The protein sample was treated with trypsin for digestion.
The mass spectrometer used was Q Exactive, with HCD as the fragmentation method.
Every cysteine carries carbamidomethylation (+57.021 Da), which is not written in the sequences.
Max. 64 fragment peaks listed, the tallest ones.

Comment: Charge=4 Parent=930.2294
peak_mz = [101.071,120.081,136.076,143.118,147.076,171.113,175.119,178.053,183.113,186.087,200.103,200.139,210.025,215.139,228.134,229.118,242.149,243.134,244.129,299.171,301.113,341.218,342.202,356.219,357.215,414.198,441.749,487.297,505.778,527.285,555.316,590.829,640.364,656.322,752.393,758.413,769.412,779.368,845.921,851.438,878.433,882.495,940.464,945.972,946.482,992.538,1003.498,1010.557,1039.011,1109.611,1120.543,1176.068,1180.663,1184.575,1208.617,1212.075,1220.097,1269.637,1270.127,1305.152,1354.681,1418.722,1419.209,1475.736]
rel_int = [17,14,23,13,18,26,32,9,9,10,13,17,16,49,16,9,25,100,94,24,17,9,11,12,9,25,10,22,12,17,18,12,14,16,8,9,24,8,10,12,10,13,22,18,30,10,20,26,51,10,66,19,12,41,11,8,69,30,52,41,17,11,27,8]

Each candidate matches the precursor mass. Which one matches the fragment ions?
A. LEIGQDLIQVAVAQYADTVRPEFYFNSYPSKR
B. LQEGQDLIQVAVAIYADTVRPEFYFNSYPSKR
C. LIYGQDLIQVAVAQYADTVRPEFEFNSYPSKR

The answer is LEIGQDLIQVAVAQYADTVRPEFYFNSYPSKR, option A.

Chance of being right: 99%
Fragment matches: imm(Q) at 101.07; imm(F) at 120.08; imm(Y) at 136.08; int(IG-CO) at 143.12; int(IG) at 171.11; y1 at 175.12; int(GQ) at 186.09; int(AQ) at 200.10; int(QV-CO) at 200.14; a2 at 215.14; int(QV) at 228.13; int(DL) at 229.12; int(IQ) at 242.15; b2 at 243.13; int(IGQ) at 299.17; int(GQD) at 301.11; int(IQV) at 341.22; int(DLI) at 342.20; b3 at 356.22; int(IGQD) at 414.20; y4 at 487.30; b6 at 656.32; b7-NH3 at 752.39; b7 at 769.41; y13 2+ at 845.92; y7 at 851.44; b8 at 882.50; y15 2+ at 945.97; y15 2+ 13C at 946.48; b9-H2O at 992.54; y16 2+ at 1003.50; b9 at 1010.56; y17 2+ at 1039.01; b10 at 1109.61; y18 2+ at 1120.54; y19-NH3 2+ at 1176.07; b11 at 1180.66; y19 2+ at 1184.58; y20 2+ at 1220.10; y21 2+ at 1269.64; y21 2+ 13C at 1270.13; y22 2+ at 1305.15; y23 2+ at 1354.68; y24 2+ at 1418.72